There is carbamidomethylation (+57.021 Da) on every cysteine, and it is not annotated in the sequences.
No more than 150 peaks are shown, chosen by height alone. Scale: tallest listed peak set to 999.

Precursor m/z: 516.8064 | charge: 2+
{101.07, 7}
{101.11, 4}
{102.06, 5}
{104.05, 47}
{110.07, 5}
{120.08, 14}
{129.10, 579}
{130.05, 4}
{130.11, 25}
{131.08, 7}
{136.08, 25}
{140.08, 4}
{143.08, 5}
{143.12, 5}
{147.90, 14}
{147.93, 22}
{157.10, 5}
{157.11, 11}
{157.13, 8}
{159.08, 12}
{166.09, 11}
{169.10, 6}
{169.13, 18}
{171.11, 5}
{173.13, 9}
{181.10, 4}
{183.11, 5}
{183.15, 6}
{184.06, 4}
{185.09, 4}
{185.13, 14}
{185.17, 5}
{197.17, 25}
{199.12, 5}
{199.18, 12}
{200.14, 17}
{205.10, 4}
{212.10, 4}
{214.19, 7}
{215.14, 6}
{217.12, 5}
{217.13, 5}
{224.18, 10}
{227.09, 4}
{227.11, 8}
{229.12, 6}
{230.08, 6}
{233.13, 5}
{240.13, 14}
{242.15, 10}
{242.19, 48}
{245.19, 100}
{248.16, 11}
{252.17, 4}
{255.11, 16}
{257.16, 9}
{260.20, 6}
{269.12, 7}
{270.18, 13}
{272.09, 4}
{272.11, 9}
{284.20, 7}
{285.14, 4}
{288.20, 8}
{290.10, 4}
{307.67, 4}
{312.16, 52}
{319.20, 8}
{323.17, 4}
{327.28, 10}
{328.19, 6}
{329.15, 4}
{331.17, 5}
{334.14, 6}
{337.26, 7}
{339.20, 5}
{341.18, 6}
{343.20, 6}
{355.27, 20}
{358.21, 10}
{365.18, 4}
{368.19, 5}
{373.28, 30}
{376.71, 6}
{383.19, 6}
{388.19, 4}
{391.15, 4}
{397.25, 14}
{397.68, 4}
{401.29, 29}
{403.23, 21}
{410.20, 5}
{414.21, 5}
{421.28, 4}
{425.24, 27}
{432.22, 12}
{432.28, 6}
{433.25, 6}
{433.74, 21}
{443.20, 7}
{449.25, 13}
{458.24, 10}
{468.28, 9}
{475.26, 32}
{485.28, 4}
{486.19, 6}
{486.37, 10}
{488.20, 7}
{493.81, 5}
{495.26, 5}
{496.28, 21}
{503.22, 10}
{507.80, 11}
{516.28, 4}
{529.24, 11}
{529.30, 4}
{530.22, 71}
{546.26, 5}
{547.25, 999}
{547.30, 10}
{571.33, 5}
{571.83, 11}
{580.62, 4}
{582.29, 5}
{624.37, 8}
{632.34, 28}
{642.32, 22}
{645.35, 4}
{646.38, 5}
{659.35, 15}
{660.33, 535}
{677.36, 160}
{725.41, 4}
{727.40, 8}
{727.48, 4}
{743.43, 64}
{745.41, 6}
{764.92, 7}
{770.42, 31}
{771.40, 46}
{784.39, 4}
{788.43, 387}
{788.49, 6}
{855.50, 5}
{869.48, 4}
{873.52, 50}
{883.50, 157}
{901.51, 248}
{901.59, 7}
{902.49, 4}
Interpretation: RSSTDIKIL
Assignment confidence: secure, 99%
PTMs: none | Precursor mass error: +0.7 ppm | Cleavages seen: 6 of 8 | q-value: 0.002 | Protein's organism: Caenorhabditis elegans | Stretches of unproven order: R1-S3
Explained peaks: imm K 101.11, internal IK-CO 214.19, b2-NH3 227.11, internal DI 229.12, internal IK 242.19, y2 245.19, b3 331.17, y3-H2O 355.27, y3 373.28, internal SSTD 391.15, b4-H2O 414.21, b4 432.22, y4 486.37, precursor-H2O^2 507.80, b5-H2O 529.24, b5-NH3 530.22, b5 547.25, a6 632.34, b6-H2O 642.32, b6 660.33, b7-H2O 770.42, b7-NH3 771.40, b7 788.43, a8 873.52, b8-H2O 883.50, b8 901.51

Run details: organism=Caenorhabditis elegans. Experimental condition: strain: syp-4::ha(ie29); gfp::cosa-1(meIs8); genotype: HA-tagged SYP-4, GFP-tagged COSA-1; material: meiotic nuclei from germline; time: young adult (48 hours after L1); medium: peptone-enriched nematode growth medium with E. coli OP50; treatment: bait: anti-HA antibody (SYP-4::HA); extract: anti-HA immunoprecipitation, in-gel digestion. Proteolytic enzyme: chymotrypsin.